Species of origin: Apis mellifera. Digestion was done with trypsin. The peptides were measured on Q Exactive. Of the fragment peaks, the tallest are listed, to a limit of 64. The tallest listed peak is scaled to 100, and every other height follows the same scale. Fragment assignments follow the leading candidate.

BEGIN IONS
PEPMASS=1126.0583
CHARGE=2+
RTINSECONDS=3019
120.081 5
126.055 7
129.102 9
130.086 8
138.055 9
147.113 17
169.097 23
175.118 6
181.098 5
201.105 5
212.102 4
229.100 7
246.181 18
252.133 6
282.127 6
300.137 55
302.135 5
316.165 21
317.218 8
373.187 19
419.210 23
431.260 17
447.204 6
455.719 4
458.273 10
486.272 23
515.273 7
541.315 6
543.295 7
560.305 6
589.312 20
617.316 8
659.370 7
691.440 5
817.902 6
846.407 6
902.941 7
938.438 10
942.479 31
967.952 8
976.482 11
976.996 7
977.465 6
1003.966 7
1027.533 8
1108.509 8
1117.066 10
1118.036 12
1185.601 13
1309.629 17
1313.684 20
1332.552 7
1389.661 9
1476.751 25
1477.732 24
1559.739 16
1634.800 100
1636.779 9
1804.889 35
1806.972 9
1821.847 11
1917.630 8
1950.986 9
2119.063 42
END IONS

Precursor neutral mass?
2250.102 Da, which is the difference m/z − 1.00728 multiplied by 2.

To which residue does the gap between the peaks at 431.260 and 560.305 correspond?
Spacing 129.045 -> glutamate (E), residue mass 129.043.

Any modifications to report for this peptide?
None.

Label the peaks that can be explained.
147.113 [y1 +K]; 246.181 [y2 +V]; 317.218 [y3 +A]; 431.260 [y4 +N]; 560.305 [y5 +E]; 659.370 [y6 +V]; 942.479 [y9 +PGE]; 1185.601 [y11 +SR]; 1313.684 [y12 +Q]; 1476.751 [y13 +Y]; 1634.800 [y15 +GT]; 817.902 [y15(2+)]; 1804.889 [y17 +GL]; 976.482 [y18(2+) +F]; 229.100 [b2 +MP]; 300.137 [b3 +A]; 447.204 [b4 +F]; 617.316 [b6 +GL]; 938.438 [b9 +GTY]; 1309.629 [b12 +QSR]; 846.407 [b16(2+)]; 967.952 [b18(2+) +EN]; 129.102 [y1-H2O]; 130.086 [y1-NH3]; 282.127 [b3-H2O]; 1389.661 [b13-NH3]; 201.105 [a2]; 419.210 [a4]; 589.312 [a6]; 1117.066 [precursor-H2O(2+)]; 169.097 [int. PA]; 316.165 [int. PAF]; 373.187 [int. PAFG]; 486.272 [int. PAFGL]; 120.081 [immonium F]

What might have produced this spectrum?
MPAFGLGTYQSRPGEVENAVK, 99%

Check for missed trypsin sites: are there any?
Count: 0.

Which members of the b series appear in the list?
b2, b3, b4, b6, b9, b12, b16 and b18.